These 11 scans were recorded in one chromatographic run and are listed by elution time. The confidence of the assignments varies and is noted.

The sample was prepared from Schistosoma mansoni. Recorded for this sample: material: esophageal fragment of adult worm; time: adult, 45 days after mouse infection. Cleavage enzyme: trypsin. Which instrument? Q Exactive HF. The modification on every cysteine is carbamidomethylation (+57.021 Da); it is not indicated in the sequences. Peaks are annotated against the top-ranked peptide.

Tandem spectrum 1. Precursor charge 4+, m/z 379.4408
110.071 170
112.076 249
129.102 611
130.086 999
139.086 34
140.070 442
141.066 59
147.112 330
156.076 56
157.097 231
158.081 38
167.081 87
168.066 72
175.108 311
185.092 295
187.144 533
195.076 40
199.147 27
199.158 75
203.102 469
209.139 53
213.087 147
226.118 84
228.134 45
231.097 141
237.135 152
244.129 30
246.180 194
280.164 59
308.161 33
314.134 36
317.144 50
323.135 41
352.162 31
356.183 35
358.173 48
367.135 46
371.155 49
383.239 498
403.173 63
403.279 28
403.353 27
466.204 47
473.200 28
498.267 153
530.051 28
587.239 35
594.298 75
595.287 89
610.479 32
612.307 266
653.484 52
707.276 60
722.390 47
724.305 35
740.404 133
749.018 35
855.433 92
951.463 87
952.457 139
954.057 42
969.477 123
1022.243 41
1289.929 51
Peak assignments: 147.112 -> y1; 246.180 -> y2; 383.239 -> y3; 498.267 -> y4; 612.307 -> y5; 740.404 -> y6; 855.433 -> y7; 969.477 -> y8; 203.102 -> b2; 129.102 -> y1-H2O; 130.086 -> y1-NH3; 595.287 -> y5-NH3; 951.463 -> y8-H2O; 185.092 -> b2-H2O; 314.134 -> b3-H2O; 175.108 -> a2; 209.139 -> int HV-CO; 213.087 -> int TE-H2O; 228.134 -> int LN; 231.097 -> int TE; 237.135 -> int HV; 244.129 -> int DK; 352.162 -> int N[Deamidated]HV; 358.173 -> int NDK; 367.135 -> int NN[Deamidated]H; 466.204 -> int NN[Deamidated]HV; 473.200 -> int DKNN[Deamidated]; 110.071 -> imm. H
Sequence: TTETLNDKNN[Deamidated]HVK [strong]

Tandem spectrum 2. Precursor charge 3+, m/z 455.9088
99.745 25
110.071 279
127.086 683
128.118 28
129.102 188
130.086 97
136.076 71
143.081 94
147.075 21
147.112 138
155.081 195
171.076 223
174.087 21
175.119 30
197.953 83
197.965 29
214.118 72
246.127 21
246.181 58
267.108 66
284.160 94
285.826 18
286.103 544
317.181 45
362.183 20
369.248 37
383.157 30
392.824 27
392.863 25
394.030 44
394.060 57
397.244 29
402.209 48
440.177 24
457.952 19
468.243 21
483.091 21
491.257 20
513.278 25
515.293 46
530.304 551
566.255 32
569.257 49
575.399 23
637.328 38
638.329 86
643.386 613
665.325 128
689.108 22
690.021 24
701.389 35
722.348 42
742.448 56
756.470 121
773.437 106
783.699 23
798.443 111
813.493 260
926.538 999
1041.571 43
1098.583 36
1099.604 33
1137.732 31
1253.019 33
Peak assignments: 147.112 -> y1; 317.181 -> y3; 530.304 -> y5; 643.386 -> y6; 756.470 -> y7; 813.493 -> y8; 926.538 -> y9; 1041.571 -> y10; 1098.583 -> y11; 155.081 -> b2; 440.177 -> b5; 129.102 -> y1-H2O; 130.086 -> y1-NH3; 513.278 -> y5-NH3; 127.086 -> a2; 143.081 -> int P[Oxidation]G-CO; 171.076 -> int P[Oxidation]G; 284.160 -> int P[Oxidation]GL; 286.103 -> int P[Oxidation]GD; 383.157 -> int PP[Oxidation]GD; 397.244 -> int P[Oxidation]GLI; 569.257 -> int P[Oxidation]GDP[Oxidation]GL
Sequence: GPP[Oxidation]GDP[Oxidation]GLIGRP[Oxidation]GK [moderate] / GP[Oxidation]PGDP[Oxidation]GLIGRP[Oxidation]GK [very weak]

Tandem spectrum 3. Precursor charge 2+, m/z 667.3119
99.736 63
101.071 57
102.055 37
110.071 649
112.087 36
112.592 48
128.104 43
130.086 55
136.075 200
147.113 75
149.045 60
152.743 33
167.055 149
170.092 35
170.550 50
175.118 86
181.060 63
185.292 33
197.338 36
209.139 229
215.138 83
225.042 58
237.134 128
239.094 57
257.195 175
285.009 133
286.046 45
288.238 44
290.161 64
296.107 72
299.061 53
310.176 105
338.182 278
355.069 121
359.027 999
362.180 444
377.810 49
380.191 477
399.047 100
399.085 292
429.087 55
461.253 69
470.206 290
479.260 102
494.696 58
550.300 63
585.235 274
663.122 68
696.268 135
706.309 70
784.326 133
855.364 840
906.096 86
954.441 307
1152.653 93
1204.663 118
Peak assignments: 147.113 -> y1; 310.176 -> y2; 470.206 -> y3; 585.235 -> y4; 784.326 -> y6; 855.364 -> y7; 954.441 -> y8; 380.191 -> b3; 479.260 -> b4; 550.300 -> b5; 130.086 -> y1-NH3; 696.268 -> y5-NH3; 362.180 -> b3-H2O; 461.253 -> b4-H2O; 102.055 -> a1; 215.138 -> a2; 209.139 -> int HV-CO; 237.134 -> int HV; 101.071 -> imm. Q; 110.071 -> imm. H; 136.075 -> imm. Y
Sequence: EIHVAAQN[Deamidated]CYK [very strong]

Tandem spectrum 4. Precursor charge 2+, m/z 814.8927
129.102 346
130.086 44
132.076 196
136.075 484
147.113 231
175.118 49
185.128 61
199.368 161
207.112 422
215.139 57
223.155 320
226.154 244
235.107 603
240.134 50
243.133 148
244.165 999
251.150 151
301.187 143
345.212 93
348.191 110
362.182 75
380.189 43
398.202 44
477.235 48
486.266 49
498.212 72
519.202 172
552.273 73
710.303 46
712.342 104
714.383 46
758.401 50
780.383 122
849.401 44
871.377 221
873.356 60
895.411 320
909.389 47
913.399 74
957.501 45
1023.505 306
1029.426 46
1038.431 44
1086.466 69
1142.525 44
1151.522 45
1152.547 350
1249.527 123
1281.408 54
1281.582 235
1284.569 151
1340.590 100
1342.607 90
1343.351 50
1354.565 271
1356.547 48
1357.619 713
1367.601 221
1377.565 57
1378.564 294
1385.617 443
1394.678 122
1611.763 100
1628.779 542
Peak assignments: 147.113 -> y1; 244.165 -> y2; 345.212 -> y3; 758.401 -> y7; 895.411 -> y8; 1023.505 -> y9; 1152.547 -> y10; 1281.582 -> y11; 1394.678 -> y12; 235.107 -> b2; 348.191 -> b3; 477.235 -> b4; 871.377 -> b7; 1284.569 -> b11; 1385.617 -> b12; 129.102 -> y1-H2O; 130.086 -> y1-NH3; 226.154 -> y2-H2O; 1367.601 -> b12-H2O; 207.112 -> a2; 1357.619 -> a12; 1628.779 -> precursor; 185.128 -> int AL; 215.139 -> int LE-CO; 243.133 -> int LE; 136.075 -> imm. Y
Sequence: YALEEKDEVANTPK with a sodium ion in place of a proton (+21.982 Da); the site is not settled [strong]

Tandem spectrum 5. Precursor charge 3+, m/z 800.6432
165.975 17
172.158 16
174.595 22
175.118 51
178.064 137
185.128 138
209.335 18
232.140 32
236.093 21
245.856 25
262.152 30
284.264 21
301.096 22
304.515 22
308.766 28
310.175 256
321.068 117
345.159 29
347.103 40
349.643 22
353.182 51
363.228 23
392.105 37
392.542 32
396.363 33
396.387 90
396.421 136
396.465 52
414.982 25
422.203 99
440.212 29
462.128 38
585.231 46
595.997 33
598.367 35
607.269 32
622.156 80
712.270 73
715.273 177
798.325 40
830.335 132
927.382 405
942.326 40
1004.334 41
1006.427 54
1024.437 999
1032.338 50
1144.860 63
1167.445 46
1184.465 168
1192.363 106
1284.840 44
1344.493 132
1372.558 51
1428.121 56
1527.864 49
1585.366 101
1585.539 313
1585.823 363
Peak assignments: 310.175 -> y2; 585.231 -> y4; 830.335 -> y7; 927.382 -> y8; 1024.437 -> y9; 1184.465 -> y10; 1344.493 -> y11; 185.128 -> b2; 345.159 -> b3; 1006.427 -> y9-H2O; 1167.445 -> y10-NH3; 321.068 -> int CC; 347.103 -> int CAD; 353.182 -> int PPGT; 392.105 -> int CCA; 440.212 -> int PPGTS; 462.128 -> int CADD
Sequence: AICCADDIHCCPPGTSCDYK [strong]

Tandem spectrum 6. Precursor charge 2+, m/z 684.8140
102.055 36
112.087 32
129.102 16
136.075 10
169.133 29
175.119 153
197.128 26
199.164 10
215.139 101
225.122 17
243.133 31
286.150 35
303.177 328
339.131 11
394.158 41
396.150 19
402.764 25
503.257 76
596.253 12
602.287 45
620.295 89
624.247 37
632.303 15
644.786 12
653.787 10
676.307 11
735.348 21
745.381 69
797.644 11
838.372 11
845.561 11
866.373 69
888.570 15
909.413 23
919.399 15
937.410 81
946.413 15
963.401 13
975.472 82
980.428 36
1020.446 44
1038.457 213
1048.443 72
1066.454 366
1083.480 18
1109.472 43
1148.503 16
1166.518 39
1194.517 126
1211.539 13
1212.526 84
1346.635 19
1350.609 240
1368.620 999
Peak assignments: 175.119 -> y1; 303.177 -> y2; 503.257 -> y4; 632.303 -> y5; 745.381 -> y6; 975.472 -> y8; 620.295 -> y10(2+); 243.133 -> b2; 394.158 -> b3; 624.247 -> b5; 866.373 -> b7; 937.410 -> b8; 1066.454 -> b9; 1194.517 -> b10; 286.150 -> y2-NH3; 1109.472 -> y9-NH3; 225.122 -> b2-H2O; 919.399 -> b8-H2O; 1048.443 -> b9-H2O; 102.055 -> a1; 215.139 -> a2; 596.253 -> a5; 909.413 -> a8; 1038.457 -> a9; 1166.518 -> a10; 676.307 -> precursor-NH3(2+); 1368.620 -> precursor; 112.087 -> imm. R-NH3
Sequence: ELETELEAEQR + a sodium ion in place of a proton (+21.982 Da) (site open) [strong]

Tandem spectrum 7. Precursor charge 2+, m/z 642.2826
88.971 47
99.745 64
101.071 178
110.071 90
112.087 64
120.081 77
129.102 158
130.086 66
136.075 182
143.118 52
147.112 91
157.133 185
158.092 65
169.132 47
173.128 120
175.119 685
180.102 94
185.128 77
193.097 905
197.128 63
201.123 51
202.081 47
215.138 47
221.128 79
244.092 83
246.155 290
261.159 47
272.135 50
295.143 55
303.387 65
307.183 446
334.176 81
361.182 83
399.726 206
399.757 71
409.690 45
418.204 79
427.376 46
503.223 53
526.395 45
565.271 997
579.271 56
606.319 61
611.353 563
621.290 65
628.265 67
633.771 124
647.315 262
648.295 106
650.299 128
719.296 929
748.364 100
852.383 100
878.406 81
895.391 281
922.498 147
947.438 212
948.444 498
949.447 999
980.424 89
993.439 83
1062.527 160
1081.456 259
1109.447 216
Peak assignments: 175.119 -> y1; 361.182 -> y3; 418.204 -> y4; 565.271 -> y5; 244.092 -> b2; 719.296 -> b6; 1109.447 -> b10; 158.092 -> y1-NH3; 895.391 -> y8-NH3; 1081.456 -> a10; 633.771 -> precursor-NH3(2+); 101.071 -> imm. Q; 112.087 -> imm. R-NH3; 120.081 -> imm. F
Sequence: NEQPIDFGGER and a sodium ion in place of a proton (+21.982 Da), position not fixed by the fragments [strong]

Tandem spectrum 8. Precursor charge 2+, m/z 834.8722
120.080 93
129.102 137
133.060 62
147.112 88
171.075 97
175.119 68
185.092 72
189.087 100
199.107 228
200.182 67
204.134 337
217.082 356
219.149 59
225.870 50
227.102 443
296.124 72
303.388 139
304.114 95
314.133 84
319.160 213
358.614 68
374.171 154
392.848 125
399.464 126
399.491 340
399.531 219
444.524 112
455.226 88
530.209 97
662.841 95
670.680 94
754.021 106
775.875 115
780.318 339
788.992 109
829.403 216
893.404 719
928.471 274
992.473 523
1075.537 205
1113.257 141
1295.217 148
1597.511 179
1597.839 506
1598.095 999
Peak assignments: 147.112 -> y1; 204.134 -> y2; 319.160 -> y3; 780.318 -> y7; 893.404 -> y8; 992.473 -> y9; 217.082 -> b2; 304.114 -> b3; 530.209 -> b5; 129.102 -> y1-H2O; 829.403 -> y8-CH4SO; 928.471 -> y9-CH4SO; 1075.537 -> y10-CH4SO; 189.087 -> a2; 296.124 -> int SPE-H2O; 314.133 -> int SPE; 374.171 -> int PEF; 120.080 -> imm. F
Sequence: TDSPEFVLNEM[Oxidation]AN[Deamidated]GK [very strong]

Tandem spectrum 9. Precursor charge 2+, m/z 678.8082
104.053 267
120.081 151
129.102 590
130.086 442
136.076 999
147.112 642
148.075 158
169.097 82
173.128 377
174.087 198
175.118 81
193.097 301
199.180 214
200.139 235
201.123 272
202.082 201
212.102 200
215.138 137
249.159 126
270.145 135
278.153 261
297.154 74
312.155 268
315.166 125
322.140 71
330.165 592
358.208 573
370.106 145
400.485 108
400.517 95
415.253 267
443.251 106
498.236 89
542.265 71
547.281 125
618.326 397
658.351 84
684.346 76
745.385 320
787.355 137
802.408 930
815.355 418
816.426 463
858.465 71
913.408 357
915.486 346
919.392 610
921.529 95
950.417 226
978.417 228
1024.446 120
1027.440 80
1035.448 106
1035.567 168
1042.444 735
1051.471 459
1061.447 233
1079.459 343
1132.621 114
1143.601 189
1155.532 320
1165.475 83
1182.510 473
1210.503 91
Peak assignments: 147.112 -> y1; 278.153 -> y2; 542.265 -> y4; 1042.444 -> y8; 1155.532 -> y9; 202.082 -> b2; 315.166 -> b3; 815.355 -> b7; 978.417 -> b8; 1079.459 -> b9; 1210.503 -> b10; 129.102 -> y1-H2O; 130.086 -> y1-NH3; 1024.446 -> y8-H2O; 297.154 -> b3-H2O; 1061.447 -> b9-H2O; 174.087 -> a2; 787.355 -> a7; 950.417 -> a8; 1051.471 -> a9; 1182.510 -> a10; 104.053 -> imm. M; 136.076 -> imm. Y
Sequence: NSLESYVYTMK and a sodium ion in place of a proton (+21.982 Da), position not fixed by the fragments [strong]

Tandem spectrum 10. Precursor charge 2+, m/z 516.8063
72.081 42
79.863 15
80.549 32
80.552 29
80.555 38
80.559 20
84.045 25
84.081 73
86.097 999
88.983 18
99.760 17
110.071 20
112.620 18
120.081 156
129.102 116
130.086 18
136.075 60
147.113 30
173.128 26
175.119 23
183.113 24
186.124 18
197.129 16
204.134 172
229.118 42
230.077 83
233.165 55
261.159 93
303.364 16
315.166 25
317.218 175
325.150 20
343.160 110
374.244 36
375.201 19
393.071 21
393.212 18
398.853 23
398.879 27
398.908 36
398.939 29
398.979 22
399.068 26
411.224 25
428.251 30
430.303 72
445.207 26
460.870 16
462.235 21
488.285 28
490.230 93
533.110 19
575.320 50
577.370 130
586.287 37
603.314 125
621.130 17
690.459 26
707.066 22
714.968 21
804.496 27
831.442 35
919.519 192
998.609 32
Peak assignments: 147.113 -> y1; 204.134 -> y2; 317.218 -> y3; 430.303 -> y4; 577.370 -> y5; 690.459 -> y6; 804.496 -> y7; 919.519 -> y8; 229.118 -> b2; 343.160 -> b3; 603.314 -> b5; 129.102 -> y1-H2O; 130.086 -> y1-NH3; 186.124 -> y2-H2O; 325.150 -> b3-H2O; 586.287 -> b5-NH3; 315.166 -> a3; 575.320 -> a5; 230.077 -> int N[Deamidated]N; 233.165 -> int IF-CO; 261.159 -> int IF; 374.244 -> int IFI; 375.201 -> int NIF; 488.285 -> int NIFI; 490.230 -> int N[Deamidated]NIF; 84.081 -> imm. K-NH3; 86.097 -> imm. L/I; 120.081 -> imm. F
Sequence: LN[Deamidated]NIFIIGK [very strong]

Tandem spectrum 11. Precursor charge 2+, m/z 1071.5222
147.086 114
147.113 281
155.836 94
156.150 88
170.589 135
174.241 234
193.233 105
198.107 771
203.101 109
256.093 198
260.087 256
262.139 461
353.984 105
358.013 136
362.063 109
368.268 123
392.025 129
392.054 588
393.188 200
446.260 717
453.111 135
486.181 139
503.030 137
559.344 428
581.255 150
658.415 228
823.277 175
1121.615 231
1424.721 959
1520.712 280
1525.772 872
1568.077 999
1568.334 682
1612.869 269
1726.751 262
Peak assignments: 147.113 -> y1; 262.139 -> y2; 446.260 -> y4; 559.344 -> y5; 658.415 -> y6; 1121.615 -> y10; 1424.721 -> y13; 1525.772 -> y14; 486.181 -> b5-H2O; 203.101 -> a2
Sequence: TEN[Deamidated]GTLTSTDYTQAVIALDK [strong]